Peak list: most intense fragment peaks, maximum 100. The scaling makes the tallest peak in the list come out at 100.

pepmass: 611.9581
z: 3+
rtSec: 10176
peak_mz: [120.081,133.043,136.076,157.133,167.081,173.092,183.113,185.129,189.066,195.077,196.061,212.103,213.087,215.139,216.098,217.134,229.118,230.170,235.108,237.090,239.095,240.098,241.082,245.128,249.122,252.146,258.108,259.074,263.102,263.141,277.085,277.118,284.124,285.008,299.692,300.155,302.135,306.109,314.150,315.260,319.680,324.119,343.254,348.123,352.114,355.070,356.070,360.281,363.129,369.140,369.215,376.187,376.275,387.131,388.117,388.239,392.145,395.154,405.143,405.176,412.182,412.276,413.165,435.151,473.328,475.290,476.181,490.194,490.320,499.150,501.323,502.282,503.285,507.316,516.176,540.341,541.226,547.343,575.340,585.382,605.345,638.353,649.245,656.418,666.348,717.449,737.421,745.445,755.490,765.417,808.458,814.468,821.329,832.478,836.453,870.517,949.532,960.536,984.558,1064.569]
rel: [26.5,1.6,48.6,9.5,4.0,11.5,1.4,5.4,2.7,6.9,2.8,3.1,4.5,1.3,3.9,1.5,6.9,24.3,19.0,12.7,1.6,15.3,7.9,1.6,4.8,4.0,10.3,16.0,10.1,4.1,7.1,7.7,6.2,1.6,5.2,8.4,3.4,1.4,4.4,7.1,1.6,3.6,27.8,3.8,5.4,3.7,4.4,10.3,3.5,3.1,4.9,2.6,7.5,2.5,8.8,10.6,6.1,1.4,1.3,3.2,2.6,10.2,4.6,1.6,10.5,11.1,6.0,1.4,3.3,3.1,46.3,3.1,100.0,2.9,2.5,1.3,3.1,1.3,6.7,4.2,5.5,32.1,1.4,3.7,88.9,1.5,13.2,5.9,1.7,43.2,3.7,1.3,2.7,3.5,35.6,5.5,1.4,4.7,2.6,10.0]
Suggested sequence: [TMT6plex]-LC[Carbamidomethyl]YVALDFEQEM[Oxidation]A (confidence 99%)
Molecular formula: C78[13C]4H125N16[15N]O26S2
Calculated mass: 1832.8528 Da
Precursor error: -0.2 ppm
Explained intensity: 70%
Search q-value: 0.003
Observed mass: 1832.852 Da
Termini: one end was not made by the enzyme
Peak identities: 237.090 [y2]; 343.254 [b1]; 503.285 [b2]; 666.348 [b3]; 765.417 [b4]; 836.453 [b5]; 949.532 [b6]; 1064.569 [b7]; 173.092 [y2-CH4SO]; 302.135 [y3-CH4SO]; 348.123 [y3-H2O]; 476.181 [y4-H2O]; 821.329 [y7-CH4SO]; 315.260 [a1]; 475.290 [a2]; 638.353 [a3]; 737.421 [a4]; 808.458 [a5]; 157.133 [internal AL-CO]; 185.129 [internal AL]; 229.118 [internal LD]; 235.108 [internal DF-CO]; 240.098 [internal EQ-H2O]; 249.122 [internal FE-CO]; 258.108 [internal EQ]; 259.074 [internal EM[Oxidation]-H2O]; 263.102 [internal DF]; 263.141 [internal YV]; 277.085 [internal EM[Oxidation]]; 277.118 [internal FE]; 300.155 [internal ALD]; 376.187 [internal LDF]; 387.131 [internal QEM[Oxidation]-H2O]; 392.145 [internal DFE]; 405.143 [internal QEM[Oxidation]]; 405.176 [internal FEQ]; 120.081 [F immonium]; 133.043 [C(cam) immonium]; 136.076 [Y immonium]; 230.170 [intact tag]

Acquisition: The biological material was derived from Homo sapiens. Proteogenomic study of lung adenocarcinoma in never-smokers lacking EGFR and ALK alterations, integrating genome, transcriptome and TMT-based proteome and phosphoproteome of tumors and adjacent normal tissue. Tumors were classified into proliferation, immune, angiogenesis and metabolism subgroups with distinct outcomes. Each run is one high-pH fraction of a TMT 10-plex set mixing several patients' samples. The protease used was trypsin. The instrument in this experiment was Q Exactive; ions were fragmented by HCD.